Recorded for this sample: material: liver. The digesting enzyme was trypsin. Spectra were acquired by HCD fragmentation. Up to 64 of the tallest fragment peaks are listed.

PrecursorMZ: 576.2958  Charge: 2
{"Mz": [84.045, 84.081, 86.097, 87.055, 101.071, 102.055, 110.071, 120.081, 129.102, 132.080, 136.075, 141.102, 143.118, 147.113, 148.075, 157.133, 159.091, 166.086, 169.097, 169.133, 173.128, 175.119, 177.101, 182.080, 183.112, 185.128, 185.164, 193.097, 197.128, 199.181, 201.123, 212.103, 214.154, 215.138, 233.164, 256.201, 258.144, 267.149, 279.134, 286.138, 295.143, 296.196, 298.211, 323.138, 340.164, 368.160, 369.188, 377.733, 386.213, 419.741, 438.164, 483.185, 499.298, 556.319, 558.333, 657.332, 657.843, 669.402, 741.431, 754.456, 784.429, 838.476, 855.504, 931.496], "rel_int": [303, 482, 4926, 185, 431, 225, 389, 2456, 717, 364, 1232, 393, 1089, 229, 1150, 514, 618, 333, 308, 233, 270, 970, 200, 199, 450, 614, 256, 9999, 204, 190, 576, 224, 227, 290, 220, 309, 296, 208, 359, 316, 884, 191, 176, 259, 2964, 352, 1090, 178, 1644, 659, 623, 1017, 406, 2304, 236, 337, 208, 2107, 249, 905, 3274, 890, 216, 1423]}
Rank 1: [+57.0215]-YFDLGLPNR - 0.90
Mods: carbamidomethylation on the N-terminus
Calculated monoisotopic mass: 1150.5771 Da
Cleavages seen: 7 of 8
Measured neutral mass: 1150.577 Da
Order taken from the database: P7-N8
Peaks accounted for: y1 175.119 | y3 386.213 | y4 499.298 | y5 556.319 | y6 669.402 | y7 784.429 | y8 931.496 | b2 368.160 | b3 483.185 | y3-17 369.188 | a1 193.097 | a2 340.164 | PN internal 212.103 | DLG internal 286.138 | imm. L/I 86.097 | imm. N 87.055 | imm. F 120.081 | imm. Y 136.075